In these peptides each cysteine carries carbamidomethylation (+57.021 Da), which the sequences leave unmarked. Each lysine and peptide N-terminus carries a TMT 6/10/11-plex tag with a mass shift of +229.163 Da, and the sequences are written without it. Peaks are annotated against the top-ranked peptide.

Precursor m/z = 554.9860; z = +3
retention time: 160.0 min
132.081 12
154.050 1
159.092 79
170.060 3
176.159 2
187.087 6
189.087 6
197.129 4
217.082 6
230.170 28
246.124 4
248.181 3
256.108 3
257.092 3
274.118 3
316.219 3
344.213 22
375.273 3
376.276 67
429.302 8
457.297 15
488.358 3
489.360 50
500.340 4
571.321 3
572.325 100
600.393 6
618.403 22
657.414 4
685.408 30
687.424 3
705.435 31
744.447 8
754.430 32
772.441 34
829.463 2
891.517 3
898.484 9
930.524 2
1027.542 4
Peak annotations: 376.28 = y1 | 489.36 = y2 | 618.40 = y3 | 705.44 = y4 | 891.52 = y5 | 344.21 = b1 | 457.30 = b2 | 572.33 = b3 | 685.41 = b4 | 772.44 = b5 | 600.39 = y3-18 | 687.42 = y4-18 | 754.43 = b5-18 | 1027.54 = b7-18 | 316.22 = a1 | 429.30 = a2 | 657.41 = a4 | 744.45 = a5 | 189.09 = int SE-28 | 217.08 = int SE | 246.12 = int SW-28 | 256.11 = int SW-18 | 274.12 = int SW | 159.09 = W immonium | 230.17 = tag ion
Call: NLDLSWSELK
Estimated confidence: 99%
Mods: only the fixed ones; Chemical formula: C70[13C]8H125N15[15N]2O22; Mass error: -1.9 ppm; Share of listed intensity explained: 90%; Cleavages seen: 9 of 9; Species: Homo sapiens; Precursor neutral mass: 1661.936 Da

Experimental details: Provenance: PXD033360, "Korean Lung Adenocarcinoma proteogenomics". In terms of species, the sample is from Homo sapiens. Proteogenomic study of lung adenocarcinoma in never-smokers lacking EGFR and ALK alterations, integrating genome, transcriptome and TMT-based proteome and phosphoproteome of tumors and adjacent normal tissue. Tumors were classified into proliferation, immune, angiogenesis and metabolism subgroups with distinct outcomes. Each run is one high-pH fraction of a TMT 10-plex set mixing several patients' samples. Sample details: material: lung tissue; clinical group: never-smoker lung adenocarcinoma without EGFR or ALK alteration; extract: tryptic peptides, high-pH reversed-phase fraction, global proteome; fraction: 6. Digestion of the proteins employed trypsin. The measurements used Q Exactive as the mass spectrometer and HCD for fragmentation.